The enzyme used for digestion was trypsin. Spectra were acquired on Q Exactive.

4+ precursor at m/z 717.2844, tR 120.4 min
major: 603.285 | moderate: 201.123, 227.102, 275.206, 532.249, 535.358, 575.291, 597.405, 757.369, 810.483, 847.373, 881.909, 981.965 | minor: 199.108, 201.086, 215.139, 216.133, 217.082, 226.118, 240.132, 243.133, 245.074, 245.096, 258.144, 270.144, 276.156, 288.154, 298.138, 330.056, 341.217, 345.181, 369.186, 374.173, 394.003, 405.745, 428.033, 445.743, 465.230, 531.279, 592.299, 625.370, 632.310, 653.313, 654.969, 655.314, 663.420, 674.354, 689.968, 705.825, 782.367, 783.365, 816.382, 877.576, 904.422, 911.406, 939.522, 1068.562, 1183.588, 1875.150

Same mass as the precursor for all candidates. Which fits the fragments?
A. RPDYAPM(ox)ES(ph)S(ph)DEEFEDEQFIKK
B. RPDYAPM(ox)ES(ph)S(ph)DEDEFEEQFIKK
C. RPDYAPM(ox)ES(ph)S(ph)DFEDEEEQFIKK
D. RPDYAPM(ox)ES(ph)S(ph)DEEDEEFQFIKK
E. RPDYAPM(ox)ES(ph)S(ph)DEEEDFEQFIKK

D fits best. b and y ions matched to peaks: 9 for A, 8 for B, 7 for C, 13 for D and 10 for E.

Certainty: 99%
Peaks accounted for:
- 603.285: b5
- 532.249: b4
- 575.291: a5
- 275.206: y2
- 810.483: y6
- 535.358: y4
- 847.373: b7
- 369.186: b3
- 1183.588: y9
- 663.420: y5
- 939.522: y7
- 592.299: y9++
- 1068.562: y8
- 245.096: int PM(ox)
- 217.082: int DE-CO
- 405.745: y6++
- 245.074: int DE